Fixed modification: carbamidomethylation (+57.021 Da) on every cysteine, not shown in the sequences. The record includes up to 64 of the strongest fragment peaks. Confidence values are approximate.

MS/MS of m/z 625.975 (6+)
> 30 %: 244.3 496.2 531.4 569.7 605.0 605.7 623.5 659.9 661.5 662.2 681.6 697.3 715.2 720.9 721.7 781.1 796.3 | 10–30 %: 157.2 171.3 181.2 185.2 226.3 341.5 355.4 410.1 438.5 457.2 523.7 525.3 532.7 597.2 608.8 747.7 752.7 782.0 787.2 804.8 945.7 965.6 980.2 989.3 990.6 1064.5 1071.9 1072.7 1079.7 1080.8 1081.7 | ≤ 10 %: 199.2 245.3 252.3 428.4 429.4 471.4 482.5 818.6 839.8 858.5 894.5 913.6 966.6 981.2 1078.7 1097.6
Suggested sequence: SPQN[+0.9840]SHSHSTPSSSVRPNSPSPTALAFGDHPIVQPK via the M+1 peak 70% or SPQ[+0.9840]NSHSHSTPSSSVRPNSPSPTALAFGDHPIVQPK via the M+1 peak 10% or SPQNSHSHSTPSSSVRPN[+0.9840]SPSPTALAFGDHPIVQPK via the M+1 peak 5%
From protein: Serine/threonine-protein kinase tousled-like 1 (TLK1, Q9UKI8); Taxon: Homo sapiens; Precursor neutral mass: 3749.806 Da (M+1 peak)
Annotated peaks under the best match: {"244.3": "y2", "471.4": "y4", "681.6": "y6", "341.5": "y6(2+)", "818.6": "y7", "990.6": "y9", "496.2": "y9(2+)", "569.7": "y10(2+)", "605.0": "y11(2+)", "661.5": "y12(2+)", "697.3": "y13(2+)", "796.3": "y15(2+)", "185.2": "b2", "428.4": "b4", "482.5": "b9(2+)", "1064.5": "b10", "532.7": "b10(2+)", "1080.8": "b21(2+)", "720.9": "b21(3+)", "226.3": "y2-H2O", "355.4": "y3-NH3", "858.5": "b8-H2O", "157.2": "a2 or b3(2+)", "410.1": "y7(2+) or b4-H2O"}

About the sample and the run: The sample originates from Homo sapiens. Sample conditions: strain: HEK293T; material: cells; treatment: tandem affinity purification with SFB-TLK1 bait; extract: streptavidin and S-protein affinity purified complexes. Proteolysis: trypsin. Spectrometer: Orbitrap Fusion Lumos. Low-resolution MS/MS; allow 0.5 m/z on fragment masses.